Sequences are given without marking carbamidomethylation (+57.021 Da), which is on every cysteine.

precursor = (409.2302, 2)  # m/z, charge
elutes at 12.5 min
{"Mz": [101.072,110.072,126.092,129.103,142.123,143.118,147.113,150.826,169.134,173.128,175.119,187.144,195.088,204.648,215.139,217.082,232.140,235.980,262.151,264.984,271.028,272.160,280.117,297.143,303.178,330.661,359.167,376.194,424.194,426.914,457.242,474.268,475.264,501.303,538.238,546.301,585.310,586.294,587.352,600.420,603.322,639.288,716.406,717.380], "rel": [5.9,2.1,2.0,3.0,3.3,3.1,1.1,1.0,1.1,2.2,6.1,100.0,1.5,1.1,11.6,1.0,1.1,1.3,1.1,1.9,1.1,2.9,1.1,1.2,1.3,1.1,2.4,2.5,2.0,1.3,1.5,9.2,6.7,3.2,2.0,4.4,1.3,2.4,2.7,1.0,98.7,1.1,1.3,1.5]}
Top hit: TIGAVNSR (prob. 0.99)
Modifications: none | Mass error: +0.6 ppm | Backbone bonds with an ion: 7 of 7 | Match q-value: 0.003 | Protein match: Avidin (AVD, P02701) | Species: Gallus gallus | Precursor neutral mass: 816.446 Da | Residues whose order the peaks leave open: none
Matched peaks: y1 (175.119) | y2 (262.151) | y3 (376.194) | y4 (475.264) | y5 (546.301) | y6 (603.322) | y7 (716.406) | b2 (215.139) | b3 (272.160) | y3-NH3 (359.167) | y6-H2O (585.310) | y6-NH3 (586.294) | a2 (187.144)

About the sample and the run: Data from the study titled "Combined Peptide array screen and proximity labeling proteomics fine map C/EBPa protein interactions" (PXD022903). Species: Homo sapiens. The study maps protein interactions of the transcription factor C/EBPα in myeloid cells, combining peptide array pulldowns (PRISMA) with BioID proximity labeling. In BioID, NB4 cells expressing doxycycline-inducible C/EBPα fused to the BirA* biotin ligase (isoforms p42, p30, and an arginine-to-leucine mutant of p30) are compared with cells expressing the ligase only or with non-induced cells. Sample conditions: strain: NB4; material: cells; extract: neutravidin pulldown of biotinylated proteins; method: BioID, label-free DDA, Q Exactive HF-X. Proteins were digested with trypsin. These are HCD spectra.